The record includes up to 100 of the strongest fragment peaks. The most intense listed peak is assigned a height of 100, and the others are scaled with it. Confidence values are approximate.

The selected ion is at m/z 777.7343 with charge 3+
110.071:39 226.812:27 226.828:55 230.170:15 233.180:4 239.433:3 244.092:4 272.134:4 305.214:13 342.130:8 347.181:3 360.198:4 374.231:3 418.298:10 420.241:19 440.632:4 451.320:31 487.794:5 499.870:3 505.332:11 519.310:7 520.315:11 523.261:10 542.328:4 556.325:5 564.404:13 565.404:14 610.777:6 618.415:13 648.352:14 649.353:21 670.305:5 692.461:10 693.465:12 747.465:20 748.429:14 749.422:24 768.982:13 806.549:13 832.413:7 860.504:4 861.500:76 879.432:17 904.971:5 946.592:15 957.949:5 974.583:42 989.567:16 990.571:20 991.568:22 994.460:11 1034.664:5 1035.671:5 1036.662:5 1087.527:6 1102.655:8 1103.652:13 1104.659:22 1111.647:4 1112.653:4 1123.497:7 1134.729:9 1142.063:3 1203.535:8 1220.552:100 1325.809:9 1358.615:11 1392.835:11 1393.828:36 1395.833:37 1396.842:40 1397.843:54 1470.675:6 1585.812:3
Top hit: [TMTpro]-LSIENLHPEDLNEYANR
Conf.: confident
PTMs: a TMTpro tag on the N-terminus; Elemental formula: C95[13C]7H160N26[15N]2O34; Share of listed intensity explained: 37%; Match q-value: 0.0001; From protein: Penicillin-binding protein transpeptidase domain (pbpB, Q6MHL9); Residues: 225-241; Order taken from the database: E4-N5, L11-E13, A15-R17
Peak identities: 1220.552 is y10, 861.500 is b5, 974.583 is b6, 110.071 is H immonium, 879.432 is y7, 946.592 is a6, 305.214 is cleaved tag, 618.415 is b3, 505.332 is b2, 994.460 is y8, 523.261 is y4, 418.298 is b1, 1203.535 is y10-NH3, 342.130 is internal-PED, 1123.497 is y9, 610.777 is y10^2, 670.305 is y11-H2O^2, 556.325 is b7^2, 904.971 is b13^2, 1112.653 is b7 13C, 1111.647 is b7, 360.198 is y3, 272.134 is y2-NH3

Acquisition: Derived from Bdellovibrio bacteriovorus HD100. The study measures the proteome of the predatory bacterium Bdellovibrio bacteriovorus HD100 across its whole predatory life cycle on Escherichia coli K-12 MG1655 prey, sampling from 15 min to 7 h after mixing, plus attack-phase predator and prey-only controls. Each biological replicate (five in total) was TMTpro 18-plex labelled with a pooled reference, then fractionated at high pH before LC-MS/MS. Experimental condition: strain: HD100 and K-12 MG1655; material: cell pellet; genotype: wild type; medium: Ca/HEPES buffer. Proteins were subjected to digestion with trypsin. Tandem mass spectra were obtained on Orbitrap Fusion Lumos.